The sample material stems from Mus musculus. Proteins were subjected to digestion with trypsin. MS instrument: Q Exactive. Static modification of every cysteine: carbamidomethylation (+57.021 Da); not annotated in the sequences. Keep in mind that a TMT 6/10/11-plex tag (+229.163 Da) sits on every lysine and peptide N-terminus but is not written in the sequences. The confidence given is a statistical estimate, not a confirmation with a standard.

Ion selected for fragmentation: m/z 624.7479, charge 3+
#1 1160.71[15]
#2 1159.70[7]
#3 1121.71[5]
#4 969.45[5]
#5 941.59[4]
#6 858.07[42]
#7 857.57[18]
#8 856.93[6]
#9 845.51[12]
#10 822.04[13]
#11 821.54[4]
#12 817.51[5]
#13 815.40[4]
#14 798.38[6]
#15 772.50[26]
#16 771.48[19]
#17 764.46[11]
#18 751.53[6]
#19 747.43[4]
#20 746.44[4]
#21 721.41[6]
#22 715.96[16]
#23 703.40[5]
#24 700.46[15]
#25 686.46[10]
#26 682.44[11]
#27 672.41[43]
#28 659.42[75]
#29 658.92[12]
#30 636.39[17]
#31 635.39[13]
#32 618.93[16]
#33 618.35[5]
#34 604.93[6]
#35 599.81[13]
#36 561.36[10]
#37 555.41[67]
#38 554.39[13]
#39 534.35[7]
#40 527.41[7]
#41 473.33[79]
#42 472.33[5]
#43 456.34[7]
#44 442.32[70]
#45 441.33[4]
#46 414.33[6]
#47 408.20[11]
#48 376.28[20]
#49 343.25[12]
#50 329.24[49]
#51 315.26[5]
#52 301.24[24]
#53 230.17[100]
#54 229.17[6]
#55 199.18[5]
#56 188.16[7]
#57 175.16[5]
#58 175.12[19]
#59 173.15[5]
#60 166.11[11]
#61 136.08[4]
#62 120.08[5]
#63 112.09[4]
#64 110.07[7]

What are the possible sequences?
1) VLIPVKQYPK - firm, 99%

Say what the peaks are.
376.28 y1, 473.33 y2, 636.39 y3, 764.46 y4, 1121.71 y5, 561.36 y5++, 659.42 y7++, 715.96 y8++, 772.50 y9++, 329.24 b1, 442.32 b2, 555.41 b3, 751.53 b5, 618.93 b7++, 700.46 b8++, 746.44 y4-H2O, 747.43 y4-NH3, 301.24 a1, 414.33 a2, 527.41 a3, 682.44 int PVKQ, 845.51 int PVKQY, 136.08 Y immonium, 230.17 tag ion

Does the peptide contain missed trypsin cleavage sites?
1, namely after K6.

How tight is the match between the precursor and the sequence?
Theoretical m/z = 624.7478, thus error = +0.1 ppm.

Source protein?
KH domain-containing, RNA-binding, signal transduction-associated protein 1 (Khdrbs1, Q60749), residues 160 to 169 (shared; other genes: 1).

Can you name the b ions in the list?
b1, b2, b3, b5, b7 and b8.